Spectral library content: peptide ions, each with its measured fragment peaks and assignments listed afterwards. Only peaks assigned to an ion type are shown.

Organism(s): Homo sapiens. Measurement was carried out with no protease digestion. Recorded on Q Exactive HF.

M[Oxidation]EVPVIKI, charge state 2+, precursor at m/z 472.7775
132.102: 12 (y1)
242.187: 15 (y2-H2O)
249.091: 11 (a2)
260.198: 41 (y2)
277.086: 34 (b2)
310.213: 13 (int. PVI)
312.156: 22 (b3-CH4SO)
373.282: 13 (y3)
376.155: 66 (b3)
438.309: 11 (int. PVIK)
569.403: 100 (y5)
572.276: 9 (b5)
668.472: 23 (y6)
685.361: 11 (b6)
944.551: 10 (parent)
Probability: 0.99

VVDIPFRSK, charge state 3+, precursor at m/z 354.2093
120.081: 9 (F immonium)
129.103: 4 (y1-H2O)
171.150: 11 (a2)
187.108: 3 (int. VD-CO)
199.145: 1 (b2)
201.124: 23 (int. DI-CO)
215.103: 4 (int. VD)
229.119: 1 (int. DI)
390.247: 2 (y3)
401.231: 3 (int. PFR)
520.289: 2 (y4-NH3)
537.316: 11 (y4)
616.358: 2 (y5-H2O)
617.342: 5 (y5-NH3)
634.369: 100 (y5)
747.454: 7 (y6)
862.480: 6 (y7)
Probability: 0.99

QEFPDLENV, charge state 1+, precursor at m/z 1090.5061
213.088: 5 (int. PD)
326.172: 6 (int. PDL)
360.156: 3 (int. FPD)
405.178: 6 (b3)
455.215: 20 (int. PDLE)
569.258: 7 (int. PDLEN)
599.248: 4 (b5-H2O)
600.232: 22 (b5-NH3)
617.258: 5 (b5)
668.327: 6 (y6-H2O)
669.311: 6 (y6-NH3)
686.338: 100 (y6)
702.348: 4 (a6)
712.330: 3 (b6-H2O)
713.317: 20 (b6-NH3)
730.343: 20 (b6)
815.396: 2 (y7-H2O)
831.391: 3 (a7)
833.407: 47 (y7)
841.375: 7 (b7-H2O)
842.359: 15 (b7-NH3)
859.386: 32 (b7)
955.419: 3 (b8-H2O)
956.403: 6 (b8-NH3)
973.429: 14 (b8)
1072.497: 70 (parent-H2O)
1073.481: 25 (parent-NH3)
Probability: 0.99